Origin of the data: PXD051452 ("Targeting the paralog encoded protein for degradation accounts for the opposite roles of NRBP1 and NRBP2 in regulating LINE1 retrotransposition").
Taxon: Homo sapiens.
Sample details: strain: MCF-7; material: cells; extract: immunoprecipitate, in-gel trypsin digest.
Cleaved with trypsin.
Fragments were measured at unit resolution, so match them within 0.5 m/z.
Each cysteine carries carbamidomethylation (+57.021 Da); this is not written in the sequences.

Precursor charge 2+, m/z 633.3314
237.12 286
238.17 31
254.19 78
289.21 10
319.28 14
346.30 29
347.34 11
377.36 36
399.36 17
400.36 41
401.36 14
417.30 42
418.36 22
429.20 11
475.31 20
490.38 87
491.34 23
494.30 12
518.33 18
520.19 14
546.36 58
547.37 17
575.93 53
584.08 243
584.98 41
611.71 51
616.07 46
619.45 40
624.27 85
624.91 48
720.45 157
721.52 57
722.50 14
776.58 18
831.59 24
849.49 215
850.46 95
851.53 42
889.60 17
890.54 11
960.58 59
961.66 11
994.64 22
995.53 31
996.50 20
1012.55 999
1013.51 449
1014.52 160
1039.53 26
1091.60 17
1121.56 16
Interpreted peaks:
m/z 377.36: y3
m/z 490.38: y4
m/z 720.45: y6
m/z 849.49: y7
m/z 1012.55: y8
m/z 254.19: b2
m/z 417.30: b3
m/z 546.36: b4
m/z 960.58: b8
m/z 1091.60: b9
m/z 831.59: y7-H2O
m/z 994.64: y8-H2O
m/z 995.53: y8-NH3
m/z 237.12: b2-NH3
m/z 400.36: b3-NH3
m/z 624.27: prec-H2O^2
m/z 401.36: b3-NH3 isotope
m/z 491.34: y4 isotope
m/z 547.37: b4 isotope
m/z 721.52: y6 isotope
m/z 850.46: y7 isotope
m/z 961.66: b8 isotope
m/z 996.50: y8-NH3 isotope
m/z 1013.51: y8 isotope
Suggested sequence: (+26.02)-VKYETELAMR (prob. 45%); else something unlisted (prob. 55%)
Observed mass: 1264.648 Da